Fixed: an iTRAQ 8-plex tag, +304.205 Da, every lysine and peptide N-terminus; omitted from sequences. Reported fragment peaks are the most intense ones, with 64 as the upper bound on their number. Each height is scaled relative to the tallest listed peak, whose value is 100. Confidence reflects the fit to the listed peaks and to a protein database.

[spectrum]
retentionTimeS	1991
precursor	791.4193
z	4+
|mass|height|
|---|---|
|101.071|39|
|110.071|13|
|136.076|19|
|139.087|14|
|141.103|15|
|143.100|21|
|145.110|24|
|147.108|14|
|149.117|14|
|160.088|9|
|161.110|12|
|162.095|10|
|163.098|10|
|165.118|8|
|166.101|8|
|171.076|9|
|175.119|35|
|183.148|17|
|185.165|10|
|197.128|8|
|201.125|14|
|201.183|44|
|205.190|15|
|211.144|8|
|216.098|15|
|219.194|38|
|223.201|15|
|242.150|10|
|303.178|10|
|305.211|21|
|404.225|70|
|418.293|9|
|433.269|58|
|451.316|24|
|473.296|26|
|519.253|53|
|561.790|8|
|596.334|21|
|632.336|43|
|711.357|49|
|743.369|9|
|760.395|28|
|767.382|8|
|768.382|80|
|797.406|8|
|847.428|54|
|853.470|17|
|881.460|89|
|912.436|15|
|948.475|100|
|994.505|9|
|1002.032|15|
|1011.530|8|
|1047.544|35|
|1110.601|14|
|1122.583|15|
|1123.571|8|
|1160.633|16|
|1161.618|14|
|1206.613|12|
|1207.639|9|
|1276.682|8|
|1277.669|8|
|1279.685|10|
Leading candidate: QYN[+0.9840]GIPLDGRPMNIQLVTSQIDTQR, 0.99
Formula: C129[13C]7H224N39[15N]O44S | Monoisotopic mass: 3161.6446 Da | Mass error: +1.1 ppm | Explained intensity: 63% | Bonds covered: 15 of 24 | From protein: Aly/REF export factor (A0A3Q1FC82) | Residues: 175-199 | Taxon: Acanthochromis polyacanthus | Neutral mass: 3161.648 Da
Peak assignments:
948.475 → y8
881.460 → b5
768.382 → b4
404.225 → y3
433.269 → b1
847.428 → y7
519.253 → y4
711.357 → b3
632.336 → y5
101.071 → Q immonium
1047.544 → y9
175.119 → y1
760.395 → y6
596.334 → b2
305.211 → whole tag
136.076 → Y immonium
853.470 → a5
183.148 → IP-CO internal
1160.633 → y10
216.098 → SQ internal
201.125 → VT internal
303.178 → y2
242.150 → IQ internal
743.369 → y6-NH3
211.144 → IP internal

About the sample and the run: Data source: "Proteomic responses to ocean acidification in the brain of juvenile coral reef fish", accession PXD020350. Sample source (organism): Acanthochromis polyacanthus. Sample conditions: material: whole brain; time: juvenile, 5 weeks old; extract: protein, tryptic peptides, SCX fractionated; mixed channels: control and elevated CO2 (short-term, long-term, inter-generational) for sensitive and tolerant parental phenotypes. Digestion protease: trypsin. The spectra were recorded on Q Exactive HF.